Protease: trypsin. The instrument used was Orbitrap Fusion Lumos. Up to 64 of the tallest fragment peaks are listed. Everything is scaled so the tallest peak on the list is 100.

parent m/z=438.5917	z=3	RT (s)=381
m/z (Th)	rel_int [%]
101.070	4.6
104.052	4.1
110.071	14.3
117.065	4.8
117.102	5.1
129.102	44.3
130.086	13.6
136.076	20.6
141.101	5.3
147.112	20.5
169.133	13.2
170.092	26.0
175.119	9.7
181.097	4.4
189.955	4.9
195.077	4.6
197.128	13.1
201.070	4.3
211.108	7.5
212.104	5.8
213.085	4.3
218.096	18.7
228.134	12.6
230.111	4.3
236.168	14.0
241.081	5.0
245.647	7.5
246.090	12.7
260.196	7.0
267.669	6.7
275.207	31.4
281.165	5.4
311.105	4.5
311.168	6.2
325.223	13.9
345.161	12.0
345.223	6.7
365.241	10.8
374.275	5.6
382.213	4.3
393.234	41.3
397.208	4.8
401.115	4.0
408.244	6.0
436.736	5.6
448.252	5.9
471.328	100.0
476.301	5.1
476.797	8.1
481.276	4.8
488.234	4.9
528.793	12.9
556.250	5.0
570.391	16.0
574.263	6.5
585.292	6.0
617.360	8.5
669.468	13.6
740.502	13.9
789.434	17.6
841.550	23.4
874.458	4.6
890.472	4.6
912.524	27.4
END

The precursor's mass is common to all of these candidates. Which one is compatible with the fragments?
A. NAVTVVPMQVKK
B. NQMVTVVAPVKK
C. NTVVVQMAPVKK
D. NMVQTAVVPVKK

D = NMVQTAVVPVKK.

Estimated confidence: 0.99
Fragment annotation: 471.328 y4+, 129.102 y1-H2O+, 275.207 y2+, 841.550 y8+, 147.112 y1+, 218.096 a2+, 570.391 y5+, 236.168 y4++, 325.223 PVK internal, 740.502 y7+, 130.086 y1-NH3+, 669.468 y6+, 169.133 VP-CO internal, 197.128 VP internal, 246.090 b2+, 228.134 VQ internal, 345.161 b3+, 476.797 y9-NH3++, 574.263 b5+, 212.104 QT-H2O internal, 374.275 y3+, 476.301 y9-H2O++, 556.250 b5-H2O+, 101.070 imm Q, 230.111 QT internal, 104.052 imm M